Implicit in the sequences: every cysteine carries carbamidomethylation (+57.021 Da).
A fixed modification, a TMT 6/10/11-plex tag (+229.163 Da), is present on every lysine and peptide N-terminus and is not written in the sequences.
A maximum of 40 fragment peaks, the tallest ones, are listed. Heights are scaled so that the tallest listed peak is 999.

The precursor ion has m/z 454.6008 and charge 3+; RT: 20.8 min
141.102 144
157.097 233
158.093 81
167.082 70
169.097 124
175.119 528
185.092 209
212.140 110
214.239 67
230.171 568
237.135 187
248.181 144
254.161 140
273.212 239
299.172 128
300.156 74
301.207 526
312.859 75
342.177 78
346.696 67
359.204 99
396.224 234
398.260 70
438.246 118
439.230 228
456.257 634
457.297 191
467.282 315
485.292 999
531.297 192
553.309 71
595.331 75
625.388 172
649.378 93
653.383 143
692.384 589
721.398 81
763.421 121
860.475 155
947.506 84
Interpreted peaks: internal-PA-CO (141.10), internal-PS-CO (157.10), y1-NH3 (158.09), internal-PS-H2O (167.08), internal-PA (169.10), y1 (175.12), internal-PS (185.09), whole tag (230.17), internal-PR (254.16), a1 (273.21), b1 (301.21), y3-NH3 (342.18), y6-NH3++ (346.70), y3 (359.20), b2 (398.26), y4-H2O (438.25), y4-NH3 (439.23), y4 (456.26), a3 (457.30), b3-H2O (467.28), b3 (485.29), y10++ (531.30), y5-NH3 (595.33), a5 (625.39), b5 (653.38), y6-NH3 (692.38), y7-NH3 (763.42), y8-NH3 (860.48), y9-NH3 (947.51)
Peptide call: APSPAPRPPSR
How sure: very strong, 99%
Lower-ranked matches: none close
Molecular formula: C57[13C]4H101N18[15N]O16
Calculated mass: 1360.7778 Da
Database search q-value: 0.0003
Protein match: G protein-regulated inducer of neurite outgrowth 1 (Gprin1, Q3UNH4)
Organism: Mus musculus
Observed mass: 1360.781 Da
Order not shown by the fragments: P4-A5, P6-R7, P9-S10

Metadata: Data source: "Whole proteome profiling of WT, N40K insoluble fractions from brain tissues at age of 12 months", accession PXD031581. The sample was taken from Mus musculus. Conditions of this sample: run type: fraction series; material: hippocampus; time: 12 months of age; extract: RIPA-insoluble fraction (8 M urea, 2% SDS); tmt mix: wild type and N40K transgenic; fraction: 34. The digest was prepared with trypsin. MS2 spectra: HCD, acquired on Q Exactive HF.